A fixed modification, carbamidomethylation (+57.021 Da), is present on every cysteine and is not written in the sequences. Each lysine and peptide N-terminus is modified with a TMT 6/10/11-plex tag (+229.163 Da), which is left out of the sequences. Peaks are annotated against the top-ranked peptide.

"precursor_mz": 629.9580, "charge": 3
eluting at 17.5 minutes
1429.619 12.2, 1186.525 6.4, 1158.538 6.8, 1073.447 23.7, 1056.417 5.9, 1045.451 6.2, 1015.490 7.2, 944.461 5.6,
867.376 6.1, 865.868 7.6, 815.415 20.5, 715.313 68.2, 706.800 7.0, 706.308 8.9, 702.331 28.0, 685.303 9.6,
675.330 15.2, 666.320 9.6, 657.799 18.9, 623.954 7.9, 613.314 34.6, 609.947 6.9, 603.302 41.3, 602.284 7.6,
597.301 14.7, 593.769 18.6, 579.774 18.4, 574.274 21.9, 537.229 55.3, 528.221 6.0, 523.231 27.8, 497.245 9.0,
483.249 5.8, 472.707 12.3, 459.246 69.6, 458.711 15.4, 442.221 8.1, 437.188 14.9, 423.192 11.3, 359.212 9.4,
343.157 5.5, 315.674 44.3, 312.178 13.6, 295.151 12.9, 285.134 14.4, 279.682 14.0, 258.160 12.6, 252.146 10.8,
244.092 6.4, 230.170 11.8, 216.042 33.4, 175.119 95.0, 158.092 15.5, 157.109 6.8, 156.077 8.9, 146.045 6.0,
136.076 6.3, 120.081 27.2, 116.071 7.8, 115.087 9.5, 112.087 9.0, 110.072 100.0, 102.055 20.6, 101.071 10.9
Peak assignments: y(1) (175.12); y(2) (312.18); y(3) (459.25); y(4) (574.27); y(5) (702.33); y(6) (815.42); y(7) (944.46); y(8) (1015.49); b(1) (359.21); b(2)^2 (258.16); b(3)^2 (315.67); b(4)^2 (437.19); b(5)^2 (472.71); b(6) (1073.45); b(6)^2 (537.23); b(7) (1186.53); b(7)^2 (593.77); b(8)^2 (657.80); b(9) (1429.62); b(9)^2 (715.31); y(1)-H2O (157.11); y(1)-NH3 (158.09); y(2)-NH3 (295.15); y(3)-NH3 (442.22); y(5)-NH3 (685.30); y(5)-NH3^2 (343.16); b(3)-NH3 (613.31); b(6)-NH3 (1056.42); b(6)-H2O^2 (528.22); b(9)-H2O^2 (706.31); b(9)-NH3^2 (706.80); a(6) (1045.45); a(7) (1158.54); parent-H3PO4^3 (597.30); parent-H2O^3 (623.95); internal-QD (244.09); internal-FH (285.13); imm Q (101.07); imm E (102.06); imm H (110.07); imm R-NH3 (112.09); imm F (120.08); imm Y (136.08); imm Y(ph) (216.04); cleaved tag (230.17)
Candidate peptides:
#1 ERDY(+79.97)AEIQDFHR, very strong
Modified residues: phosphorylation on Y4
Elemental formula: C76[13C]4H120N22[15N]O28P
Calculated mass: 1886.8515 Da
Bond coverage: 11 of 11
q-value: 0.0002
Species: Homo sapiens
Observed mass: 1886.852 Da

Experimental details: The sample was prepared from Homo sapiens. Sample details: material: epithelial cells; health: HER2-positive breast cancer; extract: phosphotyrosine immunoprecipitation and IMAC phosphopeptide enrichment. Protease used: trypsin. Run on Q Exactive, fragmented with HCD.